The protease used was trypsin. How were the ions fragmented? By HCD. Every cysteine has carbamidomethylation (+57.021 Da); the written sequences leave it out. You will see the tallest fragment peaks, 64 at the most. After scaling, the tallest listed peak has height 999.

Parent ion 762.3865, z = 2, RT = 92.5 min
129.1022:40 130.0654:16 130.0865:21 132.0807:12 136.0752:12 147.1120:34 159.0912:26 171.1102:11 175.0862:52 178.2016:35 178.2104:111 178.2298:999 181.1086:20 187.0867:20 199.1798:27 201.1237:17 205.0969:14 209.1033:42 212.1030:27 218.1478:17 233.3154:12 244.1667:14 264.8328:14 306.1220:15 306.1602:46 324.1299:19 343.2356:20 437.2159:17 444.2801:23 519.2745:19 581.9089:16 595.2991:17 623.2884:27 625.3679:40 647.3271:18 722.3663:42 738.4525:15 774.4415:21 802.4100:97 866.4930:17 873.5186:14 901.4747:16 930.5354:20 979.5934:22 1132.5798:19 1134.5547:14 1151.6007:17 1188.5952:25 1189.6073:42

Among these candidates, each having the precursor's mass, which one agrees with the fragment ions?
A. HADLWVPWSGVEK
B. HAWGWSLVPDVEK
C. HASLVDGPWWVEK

Result: A, HADLWVPWSGVEK. Matching the b and y ions to the spectrum gives 9 for A, 2 for B and 2 for C.

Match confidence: very high, 99%
Matched peaks: 129.10 [y1-H2O] | 130.09 [y1-NH3] | 147.11 [y1] | 159.09 [imm W] | 181.11 [a2] | 209.10 [b2] | 306.12 [b3-H2O] | 324.13 [b3] | 437.22 [b4] | 519.27 [y5] | 595.30 [a5] | 623.29 [b5] | 722.37 [b6] | 802.41 [y7] | 901.47 [y8]